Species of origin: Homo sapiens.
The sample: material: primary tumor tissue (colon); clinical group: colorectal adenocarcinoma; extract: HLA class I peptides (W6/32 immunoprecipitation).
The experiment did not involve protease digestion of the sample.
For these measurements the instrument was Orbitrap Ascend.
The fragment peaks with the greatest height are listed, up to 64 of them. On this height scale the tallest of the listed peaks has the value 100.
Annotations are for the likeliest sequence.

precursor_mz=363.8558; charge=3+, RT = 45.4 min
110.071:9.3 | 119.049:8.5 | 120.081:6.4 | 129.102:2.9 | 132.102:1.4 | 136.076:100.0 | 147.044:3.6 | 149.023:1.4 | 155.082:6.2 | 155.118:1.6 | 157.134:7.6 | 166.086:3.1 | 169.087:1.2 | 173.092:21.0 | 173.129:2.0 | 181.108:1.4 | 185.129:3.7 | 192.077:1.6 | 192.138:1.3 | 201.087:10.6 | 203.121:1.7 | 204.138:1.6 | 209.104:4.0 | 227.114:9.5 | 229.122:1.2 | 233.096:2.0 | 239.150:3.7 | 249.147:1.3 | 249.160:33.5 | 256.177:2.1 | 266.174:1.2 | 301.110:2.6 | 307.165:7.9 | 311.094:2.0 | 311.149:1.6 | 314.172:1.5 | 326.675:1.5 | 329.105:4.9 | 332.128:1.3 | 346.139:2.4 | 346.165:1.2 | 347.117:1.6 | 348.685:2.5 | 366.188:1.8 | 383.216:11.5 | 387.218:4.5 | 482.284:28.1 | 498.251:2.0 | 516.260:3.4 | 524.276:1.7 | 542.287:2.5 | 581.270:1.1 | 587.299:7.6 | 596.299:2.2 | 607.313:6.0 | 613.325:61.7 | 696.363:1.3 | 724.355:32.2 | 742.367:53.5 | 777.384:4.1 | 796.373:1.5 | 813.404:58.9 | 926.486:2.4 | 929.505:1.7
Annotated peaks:
136.076,imm Y
613.325,y5
813.404,y7
742.367,y6
249.160,a2
724.355,y6-H2O
482.284,y4
173.092,AE-CO internal
383.216,y3
201.087,AE internal
227.114,y2
110.071,imm H
307.165,y5²⁺
157.134,IA-CO internal
387.218,MVR internal
209.104,y2-H2O
185.129,IA internal
516.260,EMVR internal
926.486,y8
596.299,y5-NH3
256.177,VR internal
366.188,y3-NH3
524.276,MVRH internal
314.172,IAE internal
796.373,y7-NH3
332.128,AEM internal
Plausible peptides:
1) YIAEMVRHA (near certain, 99%)
Mods: none | Formula: C48H76N14O13S | Precursor mass error: +1.7 ppm | Matched intensity: 82% | Backbone bonds with an ion: 7 of 8 | From protein: V-type proton ATPase subunit F (ATP6V1F, Q16864) | Location: 69-77 | Taxon: Homo sapiens | Precursor neutral mass: 1088.546 Da | Stretches of unproven order: H8-A9